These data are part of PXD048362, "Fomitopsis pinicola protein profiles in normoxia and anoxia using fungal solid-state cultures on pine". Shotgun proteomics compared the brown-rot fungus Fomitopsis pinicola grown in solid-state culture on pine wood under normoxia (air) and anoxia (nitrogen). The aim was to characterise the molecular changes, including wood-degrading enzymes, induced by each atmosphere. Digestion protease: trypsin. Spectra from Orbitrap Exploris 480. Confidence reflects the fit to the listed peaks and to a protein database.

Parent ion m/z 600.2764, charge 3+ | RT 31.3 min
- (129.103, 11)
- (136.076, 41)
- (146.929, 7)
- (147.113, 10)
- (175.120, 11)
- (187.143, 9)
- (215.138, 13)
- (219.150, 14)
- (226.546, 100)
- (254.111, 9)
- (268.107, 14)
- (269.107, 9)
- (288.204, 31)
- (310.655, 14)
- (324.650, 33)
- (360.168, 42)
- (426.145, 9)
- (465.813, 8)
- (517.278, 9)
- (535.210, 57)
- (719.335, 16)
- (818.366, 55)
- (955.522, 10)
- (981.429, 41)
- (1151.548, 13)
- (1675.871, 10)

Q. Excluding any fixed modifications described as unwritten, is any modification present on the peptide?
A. Nope.

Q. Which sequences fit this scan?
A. {"HMEHIAVYGEDNDLR": "99%"}

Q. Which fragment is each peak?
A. 136.076 Y immonium, 175.120 y1, 268.107 b4++, 269.107 b2, 288.204 y2, 324.650 b5++, 360.168 b6++, 517.278 y4, 535.210 b4, 719.335 b6, 818.366 y7, 981.429 y8, 1151.548 y10

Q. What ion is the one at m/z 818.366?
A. For m/z 818.366, the assignment is y7: the last 7 residues (GEDNDLR), charge 1+.

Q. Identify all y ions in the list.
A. y1, y2, y4, y7, y8 and y10.

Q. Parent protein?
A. Glutamine synthetase (DAEQUDRAFT_189830, A0A165U3Y4, Daedalea quercina), residues 274 to 288 (shared; other genes: 1).